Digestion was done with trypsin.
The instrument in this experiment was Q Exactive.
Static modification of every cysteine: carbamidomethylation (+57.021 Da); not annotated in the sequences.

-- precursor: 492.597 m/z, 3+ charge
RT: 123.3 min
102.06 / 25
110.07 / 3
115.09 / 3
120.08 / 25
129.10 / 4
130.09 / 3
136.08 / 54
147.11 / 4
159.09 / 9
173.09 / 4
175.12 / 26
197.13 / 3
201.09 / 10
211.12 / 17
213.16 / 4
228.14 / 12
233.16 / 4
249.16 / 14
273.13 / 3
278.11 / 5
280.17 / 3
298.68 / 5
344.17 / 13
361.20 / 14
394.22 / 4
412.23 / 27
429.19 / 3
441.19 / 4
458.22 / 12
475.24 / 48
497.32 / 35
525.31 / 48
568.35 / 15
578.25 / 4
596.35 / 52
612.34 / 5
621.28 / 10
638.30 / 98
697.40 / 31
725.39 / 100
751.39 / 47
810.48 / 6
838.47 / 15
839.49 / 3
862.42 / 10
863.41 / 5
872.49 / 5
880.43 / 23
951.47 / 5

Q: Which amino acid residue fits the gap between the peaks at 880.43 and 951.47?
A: The observed gap, 71.04, agrees with the residue mass of alanine (A), 71.04.

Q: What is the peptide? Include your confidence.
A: ARPSIAELYNWR [99%]

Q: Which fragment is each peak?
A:
175.12 → y(1)
361.20 → y(2)
475.24 → y(3)
638.30 → y(4)
751.39 → y(5)
880.43 → y(6)
951.47 → y(7)
228.14 → b(2)
412.23 → b(4)
525.31 → b(5)
596.35 → b(6)
298.68 → b(6)^2
725.39 → b(7)
838.47 → b(8)
344.17 → y(2)-NH3
458.22 → y(3)-NH3
621.28 → y(4)-NH3
862.42 → y(6)-H2O
863.41 → y(6)-NH3
211.12 → b(2)-NH3
394.22 → b(4)-H2O
497.32 → a(5)
568.35 → a(6)
697.40 → a(7)
810.48 → a(8)
173.09 → int(AE-CO)
201.09 → int(AE)
278.11 → int(YN)
102.06 → immonium E
136.08 → immonium Y
159.09 → immonium W

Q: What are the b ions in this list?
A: b2, b4, b5, b6, b7 and b8.

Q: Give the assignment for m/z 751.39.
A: That peak, m/z 751.39, is y(5): the last 5 residues (LYNWR), charge 1+.